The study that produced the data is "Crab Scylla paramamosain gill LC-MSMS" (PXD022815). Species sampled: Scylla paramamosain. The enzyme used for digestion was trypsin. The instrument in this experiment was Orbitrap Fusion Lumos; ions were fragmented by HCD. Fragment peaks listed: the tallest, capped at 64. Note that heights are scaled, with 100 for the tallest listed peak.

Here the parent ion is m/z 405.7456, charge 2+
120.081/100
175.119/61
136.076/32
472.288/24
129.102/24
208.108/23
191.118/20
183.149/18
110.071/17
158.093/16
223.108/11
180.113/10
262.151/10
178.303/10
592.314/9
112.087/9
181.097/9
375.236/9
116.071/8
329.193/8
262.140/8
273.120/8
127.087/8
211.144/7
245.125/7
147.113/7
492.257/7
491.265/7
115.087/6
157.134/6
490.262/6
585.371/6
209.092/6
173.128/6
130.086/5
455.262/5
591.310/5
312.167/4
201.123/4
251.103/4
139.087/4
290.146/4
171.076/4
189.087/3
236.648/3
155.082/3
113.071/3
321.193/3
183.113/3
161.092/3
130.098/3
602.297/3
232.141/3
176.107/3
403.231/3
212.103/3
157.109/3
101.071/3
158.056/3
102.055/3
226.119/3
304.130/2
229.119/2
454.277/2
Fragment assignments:
y1 175.119
y2 262.151
y3 375.236
y4 472.288
y4 2+ 236.648
y5 585.371
b2 226.119
y1-H2O 157.109
y1-NH3 158.093
y2-NH3 245.125
y4-H2O 454.277
y4-NH3 455.262
b2-H2O 208.108
b2-NH3 209.092
b3-H2O 321.193
a1 101.071
imm(R-NH3) 112.087
Candidate: QPIPISR
Posterior probability: 0.98
Chemical formula: C36H63N11O10
Theoretical neutral mass: 809.4759 Da
Precursor mass error: +0.9 ppm
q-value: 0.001
Taxon: Scylla paramamosain
Measured neutral mass: 809.477 Da
Order not fixed by the main ion series: Q1-P2